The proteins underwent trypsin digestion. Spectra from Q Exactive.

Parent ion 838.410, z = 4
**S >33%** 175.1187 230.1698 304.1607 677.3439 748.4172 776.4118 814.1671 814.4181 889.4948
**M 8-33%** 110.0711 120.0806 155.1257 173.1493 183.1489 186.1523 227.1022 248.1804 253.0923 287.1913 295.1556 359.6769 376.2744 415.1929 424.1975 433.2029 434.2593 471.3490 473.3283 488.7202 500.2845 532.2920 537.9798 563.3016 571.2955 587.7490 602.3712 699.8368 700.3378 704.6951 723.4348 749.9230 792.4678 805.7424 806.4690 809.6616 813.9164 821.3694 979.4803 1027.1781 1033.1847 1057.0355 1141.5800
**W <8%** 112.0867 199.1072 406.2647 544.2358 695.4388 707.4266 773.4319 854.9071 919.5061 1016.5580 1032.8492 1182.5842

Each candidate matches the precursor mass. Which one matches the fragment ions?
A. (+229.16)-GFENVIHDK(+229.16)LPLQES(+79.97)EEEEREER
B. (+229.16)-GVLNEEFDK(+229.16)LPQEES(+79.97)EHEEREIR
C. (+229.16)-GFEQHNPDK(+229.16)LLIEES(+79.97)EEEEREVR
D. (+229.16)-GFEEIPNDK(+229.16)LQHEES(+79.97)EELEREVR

A. Matched b and y ions by option: 19 for A, 2 for B, 4 for C and 4 for D.

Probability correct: 0.99
Assignments: 175.1187 -> y1; 304.1607 -> y2; 433.2029 -> y3; 295.1556 -> y4 2+; 359.6769 -> y5 2+; 424.1975 -> y6 2+; 488.7202 -> y7 2+; 287.1913 -> b1; 434.2593 -> b2; 563.3016 -> b3; 677.3439 -> b4; 776.4118 -> b5; 889.4948 -> b6; 1141.5800 -> b8; 571.2955 -> b8 2+; 749.9230 -> b9 2+; 500.2845 -> b9 3+; 806.4690 -> b10 2+; 537.9798 -> b10 3+; 415.1929 -> y3-H2O; 700.3378 -> y5-H2O; 544.2358 -> y8-H2O 2+; 587.7490 -> y9-H3PO4 2+; 1182.5842 -> y17-H3PO4 2+; 406.2647 -> a2; 748.4172 -> a5; 813.9164 -> precursor-H3PO4 4+; 253.0923 -> int HD; 471.3490 -> int K(+229.16)L; 723.4348 -> int IHDK(+229.16); 110.0711 -> Imm-H; 112.0867 -> Imm-R-NH3; 120.0806 -> Imm-F; 230.1698 -> whole tag; 814.1671 -> precursor-H3PO4 4+ iso1; 814.4181 -> precursor-H3PO4 4+ iso2